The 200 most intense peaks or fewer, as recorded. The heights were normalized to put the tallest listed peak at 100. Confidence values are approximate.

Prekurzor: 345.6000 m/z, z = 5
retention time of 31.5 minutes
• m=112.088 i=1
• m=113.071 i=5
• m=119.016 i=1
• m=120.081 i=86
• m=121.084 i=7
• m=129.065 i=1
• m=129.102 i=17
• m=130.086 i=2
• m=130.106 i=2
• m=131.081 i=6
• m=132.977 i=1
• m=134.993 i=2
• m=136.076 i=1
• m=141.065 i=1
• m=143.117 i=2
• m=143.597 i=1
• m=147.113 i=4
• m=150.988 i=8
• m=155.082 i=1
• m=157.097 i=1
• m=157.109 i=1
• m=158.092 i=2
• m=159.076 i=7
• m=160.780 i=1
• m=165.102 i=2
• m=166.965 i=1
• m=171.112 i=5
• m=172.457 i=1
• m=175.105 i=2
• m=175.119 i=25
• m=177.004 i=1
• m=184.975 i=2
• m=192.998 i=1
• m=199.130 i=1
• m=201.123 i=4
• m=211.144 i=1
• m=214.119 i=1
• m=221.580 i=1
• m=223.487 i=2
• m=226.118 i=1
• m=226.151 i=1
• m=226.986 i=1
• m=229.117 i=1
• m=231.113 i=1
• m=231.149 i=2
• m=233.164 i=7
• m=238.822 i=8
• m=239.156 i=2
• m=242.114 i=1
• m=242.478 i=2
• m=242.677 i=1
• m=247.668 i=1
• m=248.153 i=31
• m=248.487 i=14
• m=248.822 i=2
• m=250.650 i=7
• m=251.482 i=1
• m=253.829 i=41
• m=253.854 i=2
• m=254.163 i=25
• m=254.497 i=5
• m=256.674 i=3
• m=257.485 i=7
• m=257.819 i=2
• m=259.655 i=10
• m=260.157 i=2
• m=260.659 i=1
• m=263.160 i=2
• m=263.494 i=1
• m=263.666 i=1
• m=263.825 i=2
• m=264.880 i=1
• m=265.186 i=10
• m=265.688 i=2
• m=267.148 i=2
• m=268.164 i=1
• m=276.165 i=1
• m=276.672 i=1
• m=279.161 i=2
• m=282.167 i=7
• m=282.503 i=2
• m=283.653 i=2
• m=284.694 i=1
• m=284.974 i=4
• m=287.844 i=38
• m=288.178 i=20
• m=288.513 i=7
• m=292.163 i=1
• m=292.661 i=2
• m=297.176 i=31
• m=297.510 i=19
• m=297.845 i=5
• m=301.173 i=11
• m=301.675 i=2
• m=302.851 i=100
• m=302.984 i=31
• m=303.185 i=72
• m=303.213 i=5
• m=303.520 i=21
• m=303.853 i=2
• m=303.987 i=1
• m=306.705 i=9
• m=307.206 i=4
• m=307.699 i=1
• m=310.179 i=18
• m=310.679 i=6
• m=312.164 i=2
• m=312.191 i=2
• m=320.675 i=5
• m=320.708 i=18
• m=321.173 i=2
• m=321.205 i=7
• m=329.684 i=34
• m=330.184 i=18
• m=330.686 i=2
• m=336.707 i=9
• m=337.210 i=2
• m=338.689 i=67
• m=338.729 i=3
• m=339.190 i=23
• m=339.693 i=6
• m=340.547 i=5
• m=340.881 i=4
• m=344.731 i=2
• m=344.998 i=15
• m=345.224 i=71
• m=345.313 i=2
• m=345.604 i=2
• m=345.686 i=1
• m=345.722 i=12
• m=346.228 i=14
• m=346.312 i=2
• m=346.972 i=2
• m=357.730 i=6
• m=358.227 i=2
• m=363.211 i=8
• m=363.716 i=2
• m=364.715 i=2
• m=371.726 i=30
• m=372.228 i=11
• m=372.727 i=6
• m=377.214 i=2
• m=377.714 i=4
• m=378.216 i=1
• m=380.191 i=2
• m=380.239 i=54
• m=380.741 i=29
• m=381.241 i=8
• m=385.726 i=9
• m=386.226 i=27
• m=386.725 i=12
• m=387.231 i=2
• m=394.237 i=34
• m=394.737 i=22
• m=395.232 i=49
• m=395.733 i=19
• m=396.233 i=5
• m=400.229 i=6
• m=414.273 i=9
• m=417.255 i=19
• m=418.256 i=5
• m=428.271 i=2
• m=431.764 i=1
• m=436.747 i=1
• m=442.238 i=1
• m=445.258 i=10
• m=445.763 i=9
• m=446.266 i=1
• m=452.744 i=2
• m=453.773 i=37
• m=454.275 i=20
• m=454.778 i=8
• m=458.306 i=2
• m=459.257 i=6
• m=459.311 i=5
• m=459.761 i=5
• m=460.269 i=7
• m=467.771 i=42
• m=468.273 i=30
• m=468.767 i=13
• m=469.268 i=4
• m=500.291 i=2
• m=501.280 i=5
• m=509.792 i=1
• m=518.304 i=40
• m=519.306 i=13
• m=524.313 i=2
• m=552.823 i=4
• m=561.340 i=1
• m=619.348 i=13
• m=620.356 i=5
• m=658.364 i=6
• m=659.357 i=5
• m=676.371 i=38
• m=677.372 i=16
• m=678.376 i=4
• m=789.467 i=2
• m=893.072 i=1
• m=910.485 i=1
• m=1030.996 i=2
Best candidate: RRKAQFFLGTTNKR via the M+1 peak (confidence 90%)
Intensity explained: 43%
Backbone bonds with an ion: 10 of 13
Protein: Armadillo repeat-containing protein 1 (ARMC1, Q9NVT9)
Position in protein: 128-141
Measured neutral mass: 1722.964 Da (M+1 peak)
Stretches of unproven order: K3-A4, Q5-F6
Fragment annotation:
mz,ion
112.088,Imm-R-NH3
120.081,Imm-F
121.084,Imm-F 13C
131.081,int GT-CO
141.065,int GT-H2O
143.117,int LG-CO
143.597,y2-NH3^2
157.109,b2^2
158.092,y1-NH3
159.076,int GT
171.112,int LG
175.119,y1
247.668,b4-H2O^2
250.650,y4-H2O^2
256.674,b4^2
259.655,y4^2
260.157,y4^2 13C
260.659,y4^2 13C2
263.160,b6^3
263.494,b6^3 13C
263.825,y7^3
301.173,y5-H2O^2
301.675,y5-H2O^2 13C
303.213,y2
310.179,y5^2
310.679,y5^2 13C
312.191,b5-NH3^2
329.684,y6-H2O^2
330.184,y6-H2O^2 13C
330.686,y6-H2O^2 13C2
338.689,y6^2
339.190,y6^2 13C
339.693,y6^2 13C2
385.726,b6-NH3^2
386.226,y7-H2O^2
386.725,y7-H2O^2 13C
387.231,y7-H2O^2 13C2
394.237,b6^2
394.737,b6^2 13C
395.232,y7^2
395.733,y7^2 13C
396.233,y7^2 13C2
400.229,y3-NH3
417.255,y3
418.256,y3 13C
459.257,b7-NH3^2
459.761,b7-NH3^2 13C
467.771,b7^2
468.273,b7^2 13C
468.767,y8^2
469.268,y8^2 13C
500.291,y4-H2O
501.280,y4-NH3
518.304,y4
519.306,y4 13C
524.313,b8^2
552.823,b9^2
619.348,y5
620.356,y5 13C
658.364,y6-H2O
676.371,y6
677.372,y6 13C
678.376,y6 13C2

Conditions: Organism(s): Homo sapiens. Proteins were proteolysed with trypsin. Fragmentation mode: HCD.